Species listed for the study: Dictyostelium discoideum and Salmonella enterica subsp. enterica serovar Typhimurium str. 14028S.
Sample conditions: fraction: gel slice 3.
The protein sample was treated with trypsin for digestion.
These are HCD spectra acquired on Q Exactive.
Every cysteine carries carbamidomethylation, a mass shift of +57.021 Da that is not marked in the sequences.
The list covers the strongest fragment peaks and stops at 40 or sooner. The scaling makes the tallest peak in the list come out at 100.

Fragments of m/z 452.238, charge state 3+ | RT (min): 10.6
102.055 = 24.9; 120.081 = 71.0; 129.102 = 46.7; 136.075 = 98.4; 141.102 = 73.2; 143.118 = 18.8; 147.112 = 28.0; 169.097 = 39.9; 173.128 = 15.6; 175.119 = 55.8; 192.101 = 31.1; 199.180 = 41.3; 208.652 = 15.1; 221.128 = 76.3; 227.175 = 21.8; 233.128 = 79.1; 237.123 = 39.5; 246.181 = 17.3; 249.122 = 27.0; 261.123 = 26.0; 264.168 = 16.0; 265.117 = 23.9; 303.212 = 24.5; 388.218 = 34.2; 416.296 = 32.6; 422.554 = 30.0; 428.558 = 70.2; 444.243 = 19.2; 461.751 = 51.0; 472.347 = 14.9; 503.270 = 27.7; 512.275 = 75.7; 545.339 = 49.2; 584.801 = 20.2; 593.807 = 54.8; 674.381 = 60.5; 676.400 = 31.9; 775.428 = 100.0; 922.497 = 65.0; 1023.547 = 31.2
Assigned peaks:
ion	m/z
y1	175.12
y2	303.21
y3	416.30
y3++	208.65
y4	545.34
y5	674.38
y6	775.43
y6++	388.22
y7	922.50
y7++	461.75
y8	1023.55
y8++	512.28
y9++	593.81
y10+++	428.56
b2	169.10
y4-H2O++	264.17
y8-H2O++	503.27
y9-H2O++	584.80
a2	141.10
internal TF-CO	221.13
internal PY-CO	233.13
internal YT-CO	237.12
internal TF	249.12
internal PY	261.12
internal YT	265.12
E immonium	102.06
F immonium	120.08
Y immonium	136.08
Putative peptide: APYTFTEELKR (secure)
Mods: none
Formula: C62H95N15O19
Monoisotopic mass: 1353.6929 Da
Cleavages seen: 10 of 10
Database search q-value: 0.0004
Source protein: Protein pirA (pirA, Q6UK63)
Location: 861-871
Observed mass: 1353.692 Da
Stretches of unproven order: none